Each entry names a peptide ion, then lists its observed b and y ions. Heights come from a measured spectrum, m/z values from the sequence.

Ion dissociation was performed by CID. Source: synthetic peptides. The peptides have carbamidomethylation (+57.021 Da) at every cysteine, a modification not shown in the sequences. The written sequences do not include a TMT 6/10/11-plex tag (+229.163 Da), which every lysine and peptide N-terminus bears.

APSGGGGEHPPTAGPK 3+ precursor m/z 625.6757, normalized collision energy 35
301.207 3 b1
376.276 2 y1
400.247 7 y6++
448.774 100 y7++
473.328 6 y2
490.243 36 b9++
517.303 4 y8++
530.350 10 y3
538.770 8 b10++
542.314 1 b4
581.825 2 y9++
587.296 1 b11++
599.335 11 b5
601.387 14 y4
610.335 6 y10++
637.820 1 b12++
656.357 1 b6
673.339 4 b13++
701.849 2 b14++
702.435 6 y5
713.378 3 b7
787.910 10 y15++
799.488 15 y6
842.421 20 b8
896.540 22 y7
979.479 29 b9

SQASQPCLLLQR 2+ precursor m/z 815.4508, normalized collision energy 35
303.178 2 y2
317.202 13 b1
416.262 7 y3
445.261 20 b2
450.260 2 y7++
516.298 27 b3
529.346 13 y4
557.805 1 y9++
603.330 28 b4
642.430 11 y5
731.389 100 b5
802.460 13 y6
899.513 97 y7
988.472 11 b7
1027.572 16 y8
1101.556 18 b8
1114.604 31 y9
1185.641 25 y10
1214.640 21 b9
1313.699 12 y11
1327.724 11 b10
1455.783 12 b11

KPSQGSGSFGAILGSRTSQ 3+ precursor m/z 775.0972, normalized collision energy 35
294.218 6 b1++
386.260 4 b3++
431.243 3 y8++
450.289 7 b4++
478.800 8 b5++
491.257 3 y4
522.316 14 b6++
550.827 22 b7++
578.289 10 y5
587.428 36 b1
594.343 30 b8++
612.323 1 y12++
635.311 56 y6
640.833 3 y13++
667.877 23 b9++
684.481 3 b2
696.388 100 b10++
712.860 2 y15++
731.906 98 b11++
748.395 64 y7
788.448 66 b12++
844.990 47 b13++
861.479 35 y8
868.932 10 y18++
873.501 13 b14++
899.571 5 b4
917.017 4 b15++
932.516 16 y9
956.593 4 b5
989.537 42 y10
995.068 2 b16++
1043.625 3 b6
1045.592 5 b17++
1089.108 16 b18++
1100.646 3 b7
1136.606 14 y11
1187.678 4 b8
1223.638 5 y12
1280.659 7 y13
1334.747 2 b9
1367.691 2 y14
1391.768 1 b10
1424.713 5 y15
1462.805 2 b11
1736.856 9 y18